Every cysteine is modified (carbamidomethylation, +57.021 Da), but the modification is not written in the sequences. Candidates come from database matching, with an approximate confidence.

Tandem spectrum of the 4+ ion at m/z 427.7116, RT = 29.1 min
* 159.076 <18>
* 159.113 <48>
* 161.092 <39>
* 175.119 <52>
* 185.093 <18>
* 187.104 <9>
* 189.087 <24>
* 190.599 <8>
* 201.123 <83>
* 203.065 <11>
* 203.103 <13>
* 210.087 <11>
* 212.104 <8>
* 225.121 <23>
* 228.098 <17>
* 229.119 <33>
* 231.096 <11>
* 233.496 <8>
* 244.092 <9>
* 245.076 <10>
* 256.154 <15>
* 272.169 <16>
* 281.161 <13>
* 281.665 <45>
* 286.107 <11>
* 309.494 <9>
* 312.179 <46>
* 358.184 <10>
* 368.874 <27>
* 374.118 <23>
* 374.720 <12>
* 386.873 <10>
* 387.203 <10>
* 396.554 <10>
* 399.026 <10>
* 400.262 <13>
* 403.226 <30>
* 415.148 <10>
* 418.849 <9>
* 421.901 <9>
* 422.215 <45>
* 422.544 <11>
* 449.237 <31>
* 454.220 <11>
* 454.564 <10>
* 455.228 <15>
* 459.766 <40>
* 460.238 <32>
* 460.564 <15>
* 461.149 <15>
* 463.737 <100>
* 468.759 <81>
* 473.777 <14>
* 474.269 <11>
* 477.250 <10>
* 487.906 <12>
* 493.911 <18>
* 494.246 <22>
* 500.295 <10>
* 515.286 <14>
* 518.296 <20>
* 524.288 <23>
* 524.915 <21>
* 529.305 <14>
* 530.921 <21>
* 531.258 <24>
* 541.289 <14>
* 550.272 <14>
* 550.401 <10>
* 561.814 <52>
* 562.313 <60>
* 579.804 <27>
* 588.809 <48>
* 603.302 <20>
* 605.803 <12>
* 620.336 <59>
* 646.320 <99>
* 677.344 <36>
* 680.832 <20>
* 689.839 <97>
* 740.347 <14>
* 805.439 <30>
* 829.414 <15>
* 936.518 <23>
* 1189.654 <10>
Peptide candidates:
1. VETSDEEIKDLHHR - firm, 99%
PTMs: none | Chemical formula: C71H114N22O27 | Precursor mass error: -3.0 ppm | Bond coverage: 12 of 13 | Residues whose order the peaks leave open: V1-E2
Ions assigned: 646.320 = y10++, 689.839 = y11++, 201.123 = a2, 562.313 = y4, 175.119 = y1, 588.809 = y9++, 312.179 = y2, 281.665 = y4++, 459.766 = y7++, 161.092 = int(TS-CO), 677.344 = y5, 229.119 = b2, 449.237 = y3, 403.226 = y6++, 805.439 = y6, 579.804 = y9-H2O++, 189.087 = int(TS), 524.288 = y8++, 374.118 = int(DEE), 225.121 = y3++, 494.246 = y12+++ M+1, 680.832 = y11-H2O++, 493.911 = y12+++, 461.149 = int(SDEE), 515.286 = y8-H2O++, 203.103 = int(ET-CO), 203.065 = int(SD), 231.096 = int(ET), 245.076 = int(DE)

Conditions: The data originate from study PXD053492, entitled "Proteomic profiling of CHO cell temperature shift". Sample origin: Cricetulus griseus. Experimental condition: strain: CHO-K1 (monoclonal antibody producing); material: cells; medium: SFM-II; treatment: temperature shift to 31 °C. The peptides result from digestion with trypsin. Spectra were recorded on Orbitrap Eclipse using HCD fragmentation.